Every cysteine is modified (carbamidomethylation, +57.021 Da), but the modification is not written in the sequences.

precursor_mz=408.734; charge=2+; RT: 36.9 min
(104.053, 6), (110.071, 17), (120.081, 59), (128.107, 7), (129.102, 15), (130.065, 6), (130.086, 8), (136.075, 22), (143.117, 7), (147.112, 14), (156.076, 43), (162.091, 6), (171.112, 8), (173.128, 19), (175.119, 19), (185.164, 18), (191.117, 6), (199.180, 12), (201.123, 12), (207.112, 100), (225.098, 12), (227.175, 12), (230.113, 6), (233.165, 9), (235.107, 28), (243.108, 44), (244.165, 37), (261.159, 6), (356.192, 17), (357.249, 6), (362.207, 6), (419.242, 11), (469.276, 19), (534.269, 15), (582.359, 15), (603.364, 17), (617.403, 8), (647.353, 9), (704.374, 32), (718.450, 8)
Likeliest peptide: QNILSNK
ID confidence: possible, 45%
Close rivals: QNLLSNK [possible, 45%]
Mass alone cannot separate the I and L versions.
Precursor neutral mass: 815.453 Da
Assigned peaks for the leading candidate:
- 129.102: y1-H2O
- 130.086: y1-NH3
- 147.112: y1
- 225.098: b2-H2O
- 243.108: b2
- 356.192: b3
- 469.276: b4

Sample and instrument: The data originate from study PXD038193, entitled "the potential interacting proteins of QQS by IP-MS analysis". Sample origin: Arabidopsis thaliana. Experimental condition: material: anthers; time: flower stage 12-15; genotype: QQS overexpression (35S:QQS-Flag); extract: anti-FLAG immunoprecipitation. Proteins were subjected to digestion with trypsin. Peptides were fragmented with HCD and the spectra were recorded on LTQ.